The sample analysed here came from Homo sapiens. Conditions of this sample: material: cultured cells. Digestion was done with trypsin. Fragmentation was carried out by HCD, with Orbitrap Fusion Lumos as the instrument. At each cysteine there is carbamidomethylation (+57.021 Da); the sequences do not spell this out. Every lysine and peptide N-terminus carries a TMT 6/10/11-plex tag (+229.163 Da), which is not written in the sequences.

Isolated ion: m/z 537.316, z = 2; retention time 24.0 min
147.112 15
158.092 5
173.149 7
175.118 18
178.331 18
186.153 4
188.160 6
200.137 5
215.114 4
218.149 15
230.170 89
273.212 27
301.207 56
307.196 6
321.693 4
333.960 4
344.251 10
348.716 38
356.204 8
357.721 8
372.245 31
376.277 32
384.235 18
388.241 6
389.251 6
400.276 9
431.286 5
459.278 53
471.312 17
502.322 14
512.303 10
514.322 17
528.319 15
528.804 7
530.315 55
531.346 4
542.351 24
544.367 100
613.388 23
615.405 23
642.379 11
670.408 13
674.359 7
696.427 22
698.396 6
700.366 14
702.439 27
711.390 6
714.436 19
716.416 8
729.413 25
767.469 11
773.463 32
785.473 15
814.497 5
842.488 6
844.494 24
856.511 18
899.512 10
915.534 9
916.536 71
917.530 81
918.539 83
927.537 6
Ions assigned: 175.118: y1, 674.359: y6, 301.207: b1, 400.276: b2, 514.322: b3, 642.379: b4, 729.413: b5, 842.488: b6, 899.512: b7, 158.092: y1-NH3, 215.114: y2-NH3, 711.390: b5-H2O, 273.212: a1, 814.497: a6, 528.319: precursor-H2O++, 528.804: precursor-NH3++, 230.170: tag ion
First choice: AVNQSIGR
Probability correct: 99%
Modified residues: only the fixed ones
Formula: C42[13C]4H81N14[15N]O14
Monoisotopic mass: 1072.6192 Da
Matched intensity: 24%
Order not fixed by the main ion series: none
Looks chimeric with: AASAPAK, charge 2, m/z 537.34; its peaks: 372.245: b2, 376.277: y1, 459.278: b3, 530.315: b4, 544.367: y3, 615.405: y4, 702.439: y5